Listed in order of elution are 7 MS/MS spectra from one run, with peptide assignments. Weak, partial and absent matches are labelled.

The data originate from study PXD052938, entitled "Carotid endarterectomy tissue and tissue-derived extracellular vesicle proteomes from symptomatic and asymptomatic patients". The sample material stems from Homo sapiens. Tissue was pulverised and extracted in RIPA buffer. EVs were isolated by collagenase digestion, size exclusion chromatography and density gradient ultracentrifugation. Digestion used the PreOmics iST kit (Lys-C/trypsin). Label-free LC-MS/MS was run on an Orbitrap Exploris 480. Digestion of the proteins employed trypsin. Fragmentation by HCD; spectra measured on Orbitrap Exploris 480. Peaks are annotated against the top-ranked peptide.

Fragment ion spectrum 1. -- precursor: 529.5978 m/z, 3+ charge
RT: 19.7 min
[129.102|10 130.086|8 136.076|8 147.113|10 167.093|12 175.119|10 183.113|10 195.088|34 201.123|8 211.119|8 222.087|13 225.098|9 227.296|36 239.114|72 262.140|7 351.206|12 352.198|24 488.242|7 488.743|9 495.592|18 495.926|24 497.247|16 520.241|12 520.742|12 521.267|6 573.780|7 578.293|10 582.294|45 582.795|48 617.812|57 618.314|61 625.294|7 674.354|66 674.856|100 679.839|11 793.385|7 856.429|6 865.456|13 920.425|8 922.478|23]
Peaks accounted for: 147.113: y1 +K; 578.293: y5; 679.839: y12(2+); 129.102: y1-H2O; 130.086: y1-NH3; 625.294: b5-H2O; 793.385: b7-H2O; 201.123: a2
Interpretation: EVEERPAPTPW[Trp->Kynurenin]GSK
P(correct): 35%

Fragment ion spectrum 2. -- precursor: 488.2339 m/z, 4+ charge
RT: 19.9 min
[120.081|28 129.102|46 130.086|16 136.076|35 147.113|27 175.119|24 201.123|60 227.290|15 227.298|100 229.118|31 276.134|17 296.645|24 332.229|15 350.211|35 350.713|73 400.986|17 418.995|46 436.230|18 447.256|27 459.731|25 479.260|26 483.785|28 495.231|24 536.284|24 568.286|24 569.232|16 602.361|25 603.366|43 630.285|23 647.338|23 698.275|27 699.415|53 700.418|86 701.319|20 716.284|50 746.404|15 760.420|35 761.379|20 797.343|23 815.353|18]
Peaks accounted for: 147.113: y1 +K; 332.229: y3 +GK; 447.256: y4 +N[Deamidated]; 647.338: y6 +AE; 760.420: y7 +L; 568.286: y10(2+) +M[Oxidation]VE; 716.284: b6; 815.353: b7 +V; 129.102: y1-H2O; 130.086: y1-NH3; 436.230: y8-H2O(2+); 536.284: y10-CH4SO(2+); 569.232: b5-H2O; 698.275: b6-H2O; 797.343: b7-H2O
Interpretation: EERGDEVM[Oxidation]VELAEN[Deamidated]GKK
P(correct): 90%
Share of listed intensity explained: 30%

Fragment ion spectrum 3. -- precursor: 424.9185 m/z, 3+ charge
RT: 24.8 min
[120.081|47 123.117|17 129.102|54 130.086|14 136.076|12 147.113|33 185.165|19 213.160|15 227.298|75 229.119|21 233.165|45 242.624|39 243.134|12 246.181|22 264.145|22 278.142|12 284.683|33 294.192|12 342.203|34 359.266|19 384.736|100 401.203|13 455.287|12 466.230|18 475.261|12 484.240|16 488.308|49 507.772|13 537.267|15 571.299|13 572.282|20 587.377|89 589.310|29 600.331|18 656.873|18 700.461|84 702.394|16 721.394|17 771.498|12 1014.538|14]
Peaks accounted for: 147.113: y1 +K; 246.181: y2 +V; 359.266: y3 +L; 587.377: y5 +DI; 294.192: y5(2+); 700.461: y6 +I; 401.203: b7(2+); 129.102: y1-H2O; 130.086: y1-NH3; 278.142: b5-H2O(2+); 342.203: int. IDI; 455.287: int. IDIL
Interpretation: KDVTEIDILVK
P(correct): 99%
Share of listed intensity explained: 35%

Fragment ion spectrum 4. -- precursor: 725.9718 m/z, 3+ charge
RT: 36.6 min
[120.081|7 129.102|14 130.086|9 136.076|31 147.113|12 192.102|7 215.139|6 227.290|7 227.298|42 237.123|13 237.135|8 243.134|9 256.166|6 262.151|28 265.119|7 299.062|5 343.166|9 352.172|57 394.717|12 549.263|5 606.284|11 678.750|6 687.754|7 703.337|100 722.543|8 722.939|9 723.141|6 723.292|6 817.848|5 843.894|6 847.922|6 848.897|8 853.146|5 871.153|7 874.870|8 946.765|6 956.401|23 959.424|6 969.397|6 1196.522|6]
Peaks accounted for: 262.151: y2 +SR; 549.263: y5 +TAD; 606.284: y6 +G; 703.337: y7 +P; 352.172: y7(2+); 817.848: y16(2+); 874.870: y17(2+) +N; 956.401: y18(2+) +Y; 265.119: b2 +YT; 343.166: y7-H2O(2+); 237.123: a2; 136.076: immonium Y
Interpretation: YTYNYEAESSSGVPGTADSR and a sodium ion in place of a proton (+21.982 Da), position not fixed by the fragments
P(correct): 40%

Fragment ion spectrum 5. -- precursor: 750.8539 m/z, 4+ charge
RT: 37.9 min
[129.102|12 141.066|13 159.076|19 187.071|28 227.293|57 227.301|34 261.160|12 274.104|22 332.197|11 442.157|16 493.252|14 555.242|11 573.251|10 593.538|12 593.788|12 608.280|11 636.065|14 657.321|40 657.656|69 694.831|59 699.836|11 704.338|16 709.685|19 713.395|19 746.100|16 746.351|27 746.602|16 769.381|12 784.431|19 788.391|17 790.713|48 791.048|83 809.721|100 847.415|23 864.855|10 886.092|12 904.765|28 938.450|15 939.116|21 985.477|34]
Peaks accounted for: 493.252: y5; 608.280: y6 +N[Deamidated]; 694.831: y15(2+); 985.477: y21(2+); 657.321: y21(3+); 790.713: y25(3+); 809.721: y26(3+) +G; 847.415: y27(3+) +L; 904.765: y29(3+) +GD; 938.450: y30(3+) +T; 187.071: b2 +GE; 573.251: b6; 442.157: b5-H2O; 555.242: b6-H2O; 159.076: a2; 746.100: parent-H2O(4+); 746.351: parent-NH3(4+); 274.104: int. TGD; 657.656: y21(3+) iso1; 746.602: parent-NH3(4+) iso1; 791.048: y25(3+) iso1
Interpretation: GETGDLGPM[Oxidation]GVPGRDGVPGGPGETGKN[Deamidated]GGFGR via the M+1 peak
P(correct): 75%

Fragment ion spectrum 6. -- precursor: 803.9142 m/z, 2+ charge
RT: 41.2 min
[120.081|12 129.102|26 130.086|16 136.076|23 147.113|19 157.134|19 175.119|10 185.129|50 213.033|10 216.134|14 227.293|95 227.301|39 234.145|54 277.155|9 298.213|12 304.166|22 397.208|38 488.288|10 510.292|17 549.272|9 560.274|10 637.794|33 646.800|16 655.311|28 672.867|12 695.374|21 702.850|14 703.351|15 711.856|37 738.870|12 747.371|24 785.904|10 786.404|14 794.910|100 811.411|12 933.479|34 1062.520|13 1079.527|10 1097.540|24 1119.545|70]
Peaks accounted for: 147.113: y1 +K; 234.145: y2 +S; 397.208: y3 +Y; 510.292: y4 +L; 695.374: y6 +GQ; 933.479: y8 +HT; 1062.520: y9 +E; 1119.545: y10 +G; 560.274: y10(2+); 655.311: y11(2+) +W[Trp->Kynurenin]; 711.856: y12(2+) +L; 747.371: y13(2+) +A; 185.129: b2 +LA; 298.213: b3 +L; 488.288: b4 +W[Trp->Kynurenin]; 811.411: b7 +GEH; 1097.540: b10 +TGQ; 549.272: b10(2+); 129.102: y1-H2O; 130.086: y1-NH3; 216.134: y2-H2O; 646.800: y11-NH3(2+); 702.850: y12-H2O(2+); 1079.527: b10-H2O; 157.134: a2; 794.910: parent-H2O(2+); 277.155: int. LY; 304.166: int. LW[Trp->Kynurenin]; 136.076: immonium Y; 703.351: y12-H2O(2+) iso1
Interpretation: LALW[Trp->Kynurenin]GEHTGQLYSK
P(correct): 90%
Share of listed intensity explained: 76%

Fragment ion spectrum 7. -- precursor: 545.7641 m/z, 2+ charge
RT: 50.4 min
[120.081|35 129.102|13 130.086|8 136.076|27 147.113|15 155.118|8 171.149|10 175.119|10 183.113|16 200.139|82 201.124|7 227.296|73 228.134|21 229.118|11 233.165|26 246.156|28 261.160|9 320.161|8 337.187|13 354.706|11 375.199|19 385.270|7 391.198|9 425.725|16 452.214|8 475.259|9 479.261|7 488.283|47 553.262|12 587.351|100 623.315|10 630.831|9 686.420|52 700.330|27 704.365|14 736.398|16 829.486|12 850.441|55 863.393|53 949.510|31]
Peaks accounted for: 147.113: y1 +K; 337.187: y2 +W[Trp->Kynurenin]; 452.214: y3 +D; 553.262: y4 +T; 700.330: y5 +F; 863.393: y6 +Y; 228.134: b2 +NL; 391.198: b3 +Y; 129.102: y1-H2O; 130.086: y1-NH3; 320.161: y2-NH3; 200.139: a2; 120.081: immonium F; 136.076: immonium Y
Interpretation: NLYFTDW[Trp->Kynurenin]K
P(correct): 90%
Share of listed intensity explained: 35%